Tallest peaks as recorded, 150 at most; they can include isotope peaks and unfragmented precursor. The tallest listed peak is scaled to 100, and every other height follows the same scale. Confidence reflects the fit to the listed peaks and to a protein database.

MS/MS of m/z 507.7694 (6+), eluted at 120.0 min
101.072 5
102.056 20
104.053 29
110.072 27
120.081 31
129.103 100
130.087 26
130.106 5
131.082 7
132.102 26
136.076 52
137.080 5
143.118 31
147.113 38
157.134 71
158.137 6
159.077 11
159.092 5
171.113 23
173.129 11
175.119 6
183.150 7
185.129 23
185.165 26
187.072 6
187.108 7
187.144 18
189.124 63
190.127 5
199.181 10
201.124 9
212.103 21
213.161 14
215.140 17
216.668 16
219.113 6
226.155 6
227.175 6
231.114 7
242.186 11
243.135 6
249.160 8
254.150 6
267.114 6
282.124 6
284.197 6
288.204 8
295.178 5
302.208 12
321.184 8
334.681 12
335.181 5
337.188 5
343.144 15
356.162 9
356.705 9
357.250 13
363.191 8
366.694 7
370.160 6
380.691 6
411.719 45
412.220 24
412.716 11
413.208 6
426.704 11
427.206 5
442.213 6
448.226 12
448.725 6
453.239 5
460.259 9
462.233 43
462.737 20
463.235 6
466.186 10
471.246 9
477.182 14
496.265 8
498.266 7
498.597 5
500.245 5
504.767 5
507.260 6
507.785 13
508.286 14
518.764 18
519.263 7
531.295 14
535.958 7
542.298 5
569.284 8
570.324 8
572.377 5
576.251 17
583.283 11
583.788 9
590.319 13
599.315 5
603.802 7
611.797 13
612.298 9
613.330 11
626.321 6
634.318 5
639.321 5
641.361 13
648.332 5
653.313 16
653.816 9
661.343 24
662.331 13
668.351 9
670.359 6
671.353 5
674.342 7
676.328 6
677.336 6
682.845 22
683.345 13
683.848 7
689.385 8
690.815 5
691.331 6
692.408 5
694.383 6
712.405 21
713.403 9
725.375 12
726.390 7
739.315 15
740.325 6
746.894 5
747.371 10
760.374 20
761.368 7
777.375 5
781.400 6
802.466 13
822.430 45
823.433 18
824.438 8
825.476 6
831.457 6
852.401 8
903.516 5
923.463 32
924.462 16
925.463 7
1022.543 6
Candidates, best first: {"ALSDHHVYLEGTLLKPNMVTPGHACPIK": "almost certain, 99%"}
PTMs: none; Molecular formula: C136H217N37O38S2; Monoisotopic mass: 3040.5627 Da; Precursor mass error: +3.3 ppm; Explained intensity: 52%; Backbone bonds with an ion: 17 of 27; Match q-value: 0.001; Species: Homo sapiens; Precursor neutral mass: 3040.573 Da
Annotation: 102.056 is Imm-E, 104.053 is Imm-M, 110.072 is Imm-H, 129.103 is y1-H2O, 130.087 is y1-NH3, 130.106 is y1-H2O isotope, 131.082 is internal GT-CO, 136.076 is Imm-Y, 137.080 is Imm-Y isotope, 147.113 is y1, 157.134 is a2, 158.137 is a2 isotope, 159.077 is internal GT, 173.129 is internal LS-CO, 185.129 is b2, 187.072 is internal EG, 187.144 is internal TL-CO, 199.181 is internal LL-CO, 201.124 is internal LS, 212.103 is internal PN, 215.140 is internal TL, 226.155 is internal KP, 227.175 is internal LL, 242.186 is y2-H2O, 243.135 is internal LE, 254.150 is b3-H2O, 334.681 is y6++, 335.181 is y6++ isotope, 343.144 is internal PNM, 357.250 is y3, 363.191 is y7++, 380.691 is b7++, 411.719 is y8++, 412.220 is y8++ isotope, 442.213 is internal PNMV, 453.239 is y9-H2O++, 460.259 is y4, 466.186 is internal PGHAC, 477.182 is internal SDHH, 498.266 is y14+++, 498.597 is y14+++ isotope, 504.767 is precursor-H2O^6, 518.764 is b9++, 519.263 is b9++ isotope, 531.295 is y5, 535.958 is y15+++, 583.283 is b10++, 583.788 is b10++ isotope, 611.797 is b11++, 612.298 is b11++ isotope, 634.318 is y12++, 653.313 is b12-H2O++, 653.816 is b12-H2O++ isotope, 668.351 is y6, 682.845 is y13++, 683.345 is y13++ isotope, 683.848 is y13++ 2nd isotope, 725.375 is y7, 746.894 is y14++, 760.374 is b7, 822.430 is y8, 823.433 is y8 isotope, 824.438 is y8 2nd isotope, 1022.543 is y10

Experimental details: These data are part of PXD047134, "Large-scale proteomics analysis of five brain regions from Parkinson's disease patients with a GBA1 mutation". The sample was sourced from Homo sapiens. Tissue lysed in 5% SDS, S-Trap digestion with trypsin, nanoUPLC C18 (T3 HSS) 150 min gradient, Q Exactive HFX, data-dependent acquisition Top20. Sample details: material: brain tissue; clinical group: idiopathic Parkinson's disease. The protease used was trypsin. Ions fragmented via HCD.